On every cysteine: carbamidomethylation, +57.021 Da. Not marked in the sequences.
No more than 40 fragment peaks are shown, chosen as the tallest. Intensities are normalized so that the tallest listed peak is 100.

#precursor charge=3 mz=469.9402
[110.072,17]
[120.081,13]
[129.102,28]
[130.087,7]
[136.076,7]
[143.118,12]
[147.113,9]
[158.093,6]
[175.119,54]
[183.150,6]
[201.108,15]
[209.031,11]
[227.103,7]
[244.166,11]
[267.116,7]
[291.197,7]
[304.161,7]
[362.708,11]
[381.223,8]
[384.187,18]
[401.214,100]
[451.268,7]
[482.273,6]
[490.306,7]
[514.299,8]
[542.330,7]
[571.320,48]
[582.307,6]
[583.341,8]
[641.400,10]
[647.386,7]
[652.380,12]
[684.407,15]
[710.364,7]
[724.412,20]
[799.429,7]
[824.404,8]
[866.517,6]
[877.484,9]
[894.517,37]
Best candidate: NKRPIDLGIPER
Match confidence: 0.99
Modified residues: none
Chemical formula: C61H106N20O18
Calculated mass: 1406.7994 Da
Error: -0.4 ppm
Intensity explained: 65%
Bond coverage: 9 of 11
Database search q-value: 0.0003
Taxon: Trichuris suis
Order taken from the database: R3-I5
Assigned peaks: 158.09 y1-17, 175.12 y1, 201.11 y3^2, 227.10 int. PE, 304.16 y2, 362.71 b6^2, 384.19 y3-17, 401.21 y3, 482.27 int. RPID, 514.30 y4, 571.32 y5, 583.34 y10^2, 647.39 y11^2, 684.41 y6, 724.41 b6, 799.43 y7, 866.52 a8, 877.48 b8-17, 894.52 b8

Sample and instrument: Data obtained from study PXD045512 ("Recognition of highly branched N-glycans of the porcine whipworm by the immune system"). Origin (species): Trichuris suis. The study characterises N-glycans of the porcine whipworm Trichuris suis and tests their recognition by lectins, C-reactive protein and infected pig sera using a natural glycan microarray. The deposited LC-MS/MS run is a proteomic identification of a selected SDS-PAGE gel band from worm material. Enzyme used for proteolysis: trypsin. Spectrometer: Q Exactive.